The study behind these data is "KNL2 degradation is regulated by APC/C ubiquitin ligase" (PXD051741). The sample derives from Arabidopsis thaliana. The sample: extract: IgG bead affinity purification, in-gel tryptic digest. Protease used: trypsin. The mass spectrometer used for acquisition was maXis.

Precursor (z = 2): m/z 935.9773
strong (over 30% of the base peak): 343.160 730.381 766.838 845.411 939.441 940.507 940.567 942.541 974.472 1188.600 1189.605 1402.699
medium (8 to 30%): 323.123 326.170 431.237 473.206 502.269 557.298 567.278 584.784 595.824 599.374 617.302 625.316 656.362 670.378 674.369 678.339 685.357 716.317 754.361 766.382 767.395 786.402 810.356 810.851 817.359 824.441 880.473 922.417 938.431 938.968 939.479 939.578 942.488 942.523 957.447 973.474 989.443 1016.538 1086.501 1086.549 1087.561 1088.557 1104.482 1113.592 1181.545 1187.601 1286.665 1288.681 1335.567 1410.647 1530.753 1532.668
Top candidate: EIVQDVTLQDLDAANAR
Conf.: firm
Mods: none; Chemical formula: C78H131N23O30; Precursor error: -1.7 ppm; Matched intensity: 20%; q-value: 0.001; Observed mass: 1869.940 Da; Residues the ladder does not order: E1-D5, A14-R17
Annotated peaks: 431.237 (y4), 502.269 (y5), 617.302 (y6), 730.381 (y7), 845.411 (y8), 973.474 (y9), 1086.549 (y10), 1187.601 (y11), 1286.665 (y12), 567.278 (b5-18), 767.395 (b7-18), 880.473 (b8-18), 1087.561 (y10 iso1)